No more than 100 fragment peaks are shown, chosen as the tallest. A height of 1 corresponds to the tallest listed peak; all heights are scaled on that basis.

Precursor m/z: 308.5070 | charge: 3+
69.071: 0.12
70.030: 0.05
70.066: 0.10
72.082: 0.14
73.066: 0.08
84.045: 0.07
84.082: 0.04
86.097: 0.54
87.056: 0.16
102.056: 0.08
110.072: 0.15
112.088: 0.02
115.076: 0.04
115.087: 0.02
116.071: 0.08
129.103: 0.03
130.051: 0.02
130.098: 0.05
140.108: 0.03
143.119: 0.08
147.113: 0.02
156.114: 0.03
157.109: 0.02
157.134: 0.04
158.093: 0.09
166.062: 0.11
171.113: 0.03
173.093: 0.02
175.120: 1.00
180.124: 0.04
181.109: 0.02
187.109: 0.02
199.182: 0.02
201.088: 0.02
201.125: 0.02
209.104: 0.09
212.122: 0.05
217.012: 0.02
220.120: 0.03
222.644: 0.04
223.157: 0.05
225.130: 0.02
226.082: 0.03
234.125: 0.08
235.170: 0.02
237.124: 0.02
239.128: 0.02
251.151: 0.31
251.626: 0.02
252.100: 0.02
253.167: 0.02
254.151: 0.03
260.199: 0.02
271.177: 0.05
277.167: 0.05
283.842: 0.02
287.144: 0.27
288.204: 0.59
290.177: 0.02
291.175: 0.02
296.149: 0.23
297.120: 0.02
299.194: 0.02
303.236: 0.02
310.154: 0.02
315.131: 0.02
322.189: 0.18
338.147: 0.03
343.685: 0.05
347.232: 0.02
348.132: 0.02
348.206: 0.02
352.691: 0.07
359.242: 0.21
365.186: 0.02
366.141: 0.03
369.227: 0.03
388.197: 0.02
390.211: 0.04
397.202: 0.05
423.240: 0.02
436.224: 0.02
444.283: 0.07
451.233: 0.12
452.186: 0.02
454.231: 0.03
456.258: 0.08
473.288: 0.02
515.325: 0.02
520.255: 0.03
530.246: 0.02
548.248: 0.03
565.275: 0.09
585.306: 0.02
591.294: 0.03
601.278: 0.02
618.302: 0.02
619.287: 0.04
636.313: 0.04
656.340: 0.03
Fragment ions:
175.120  y1 +R
288.204  y2 +I
359.242  y3 +A
180.124  y3^2
473.288  y4 +N
251.151  b2 +IH
322.189  b3 +A
451.233  b4 +E
565.275  b5 +N
636.313  b6 +A
157.109  y1-18
158.093  y1-17
271.177  y2-17
456.258  y4-17
585.306  y5-17
656.340  y6-17
397.202  y7-17^2
548.248  b5-17
618.302  b6-18
619.287  b6-17
223.157  a2
423.240  a4
173.093  internal AE-28
181.109  internal HA-28
201.088  internal AE
209.104  internal HA
297.120  internal AEN-18
315.131  internal AEN
338.147  internal HAE
84.045  Imm-E-18
86.097  Imm-L/I
87.056  Imm-N
102.056  Imm-E
110.072  Imm-H
112.088  Imm-R-17
Sequence: IHAENAIR
Chance of being right: 0.99
Mods: none
Elemental formula: C39H66N14O12
Intensity explained: 61%
Cleavages seen: 6 of 7
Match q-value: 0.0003
From protein: Charged multivesicular body protein 1b (CHMP1B, Q7LBR1)
Residues: 50-57
Taxon: Homo sapiens
Precursor neutral mass: 922.499 Da
Order not fixed by the main ion series: I1-H2

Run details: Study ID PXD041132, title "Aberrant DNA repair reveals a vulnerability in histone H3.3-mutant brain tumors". The biological material was derived from Homo sapiens. Sample conditions: strain: U2OS; material: cells (histone gel bands from total extract). Digestion: trypsin. The peptide ions were fragmented by HCD; the mass spectrometer was Q Exactive HF.